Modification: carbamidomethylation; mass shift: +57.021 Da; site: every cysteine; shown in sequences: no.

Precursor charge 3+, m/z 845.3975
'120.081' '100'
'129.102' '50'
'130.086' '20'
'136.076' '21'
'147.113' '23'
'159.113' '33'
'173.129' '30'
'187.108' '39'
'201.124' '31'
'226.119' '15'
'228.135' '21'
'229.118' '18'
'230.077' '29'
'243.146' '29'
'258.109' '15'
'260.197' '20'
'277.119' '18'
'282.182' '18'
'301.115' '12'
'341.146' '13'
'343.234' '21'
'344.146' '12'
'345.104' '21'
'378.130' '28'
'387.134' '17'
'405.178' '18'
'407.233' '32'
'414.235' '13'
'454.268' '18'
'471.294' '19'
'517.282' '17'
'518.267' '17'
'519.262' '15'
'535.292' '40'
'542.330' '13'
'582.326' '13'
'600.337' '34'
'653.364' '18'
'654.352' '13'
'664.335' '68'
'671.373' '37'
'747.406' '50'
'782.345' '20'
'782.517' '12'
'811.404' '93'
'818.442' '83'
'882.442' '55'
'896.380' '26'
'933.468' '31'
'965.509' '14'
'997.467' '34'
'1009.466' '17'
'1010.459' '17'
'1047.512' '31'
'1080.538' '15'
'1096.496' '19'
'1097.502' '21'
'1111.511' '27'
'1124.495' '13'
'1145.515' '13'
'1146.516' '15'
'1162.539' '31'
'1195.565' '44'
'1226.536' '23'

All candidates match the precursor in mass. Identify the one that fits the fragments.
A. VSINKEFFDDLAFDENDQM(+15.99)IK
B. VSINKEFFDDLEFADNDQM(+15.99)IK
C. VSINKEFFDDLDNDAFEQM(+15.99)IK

Pick C, VSINKEFFDDLDNDAFEQM(+15.99)IK. Matches (b and y ions) = 13 for A, 14 for B and 18 for C.

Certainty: very strong, 99%
Fragment assignments:
  120.081 F immonium
  811.404 y_6+
  818.442 b_7+
  664.335 y_5+
  882.442 y_7+
  129.102 y_1-H2O+
  747.406 y_6-CH4SO+
  1195.565 b_10+
  535.292 y_4+
  187.108 b_2+
  671.373 b_6+
  600.337 y_5-CH4SO+
  997.467 y_8+
  159.113 a_2+
  407.233 y_3+
  1162.539 y_10-CH4SO+
  933.468 y_8-CH4SO+
  1047.512 y_9-CH4SO+
  201.124 internal SI
  173.129 internal SI-CO
  243.146 internal NK
  230.077 internal DN
  378.130 internal FDD
  1111.511 y_9+
  1226.536 y_10+
  147.113 y_1+
  343.234 y_3-CH4SO+
  345.104 internal DND
  228.135 internal IN
  130.086 y_1-NH3+
  260.197 y_2+
  471.294 y_4-CH4SO+
  653.364 b_6-H2O+
  282.182 b_3-H2O+
  277.119 internal EF
  229.118 internal DL
  405.178 internal FEQ
  518.267 y_4-NH3+
  517.282 y_4-H2O+
  258.109 internal EQ
  1080.538 b_9+
  519.262 internal NKEF
  965.509 b_8+
  654.352 b_6-NH3+
  542.330 b_5+
  414.235 b_4+
  344.146 internal DDL
  301.115 internal NDA